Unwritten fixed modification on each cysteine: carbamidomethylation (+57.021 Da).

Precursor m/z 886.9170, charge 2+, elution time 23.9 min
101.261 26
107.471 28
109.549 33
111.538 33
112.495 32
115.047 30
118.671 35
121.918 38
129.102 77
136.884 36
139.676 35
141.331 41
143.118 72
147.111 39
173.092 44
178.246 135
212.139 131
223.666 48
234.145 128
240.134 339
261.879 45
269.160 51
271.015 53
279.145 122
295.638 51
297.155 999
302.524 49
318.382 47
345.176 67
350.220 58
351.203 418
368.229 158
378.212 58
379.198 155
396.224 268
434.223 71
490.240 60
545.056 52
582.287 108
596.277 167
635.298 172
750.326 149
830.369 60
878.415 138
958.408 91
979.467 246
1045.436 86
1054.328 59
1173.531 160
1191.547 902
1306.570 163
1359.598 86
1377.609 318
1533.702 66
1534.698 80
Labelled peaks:
| m/z | ion |
|---|---|
| 147.111 | y1 |
| 234.145 | y2 |
| 434.223 | y4 |
| 635.298 | y6 |
| 750.326 | y7 |
| 878.415 | y8 |
| 979.467 | y9 |
| 490.240 | y9++ |
| 1191.547 | y11 |
| 596.277 | y11++ |
| 1306.570 | y12 |
| 1377.609 | y13 |
| 1533.702 | y15 |
| 240.134 | b2 |
| 297.155 | b3 |
| 396.224 | b4 |
| 582.287 | b6 |
| 129.102 | y1-H2O |
| 345.176 | y3-H2O |
| 1173.531 | y11-H2O |
| 1359.598 | y13-H2O |
| 279.145 | b3-H2O |
| 378.212 | b4-H2O |
| 379.198 | b4-NH3 |
| 212.139 | a2 |
| 269.160 | a3 |
| 368.229 | a4 |
| 1534.698 | y15 M+1 |
Proposed sequence: (+26)-VNGVADPDTKDNSAESK, fairly confident
Modifications: an acetaldehyde adduct on the N-terminus; Mass error: -1.7 ppm; Bonds covered: 12 of 16; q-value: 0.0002

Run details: Sample origin: Prevotella intermedia ATCC 25611 = DSM 20706. Conditions of this sample: strain: ATCC 25611. Protein digestion was performed with trypsin. These spectra were measured on Orbitrap Fusion Lumos.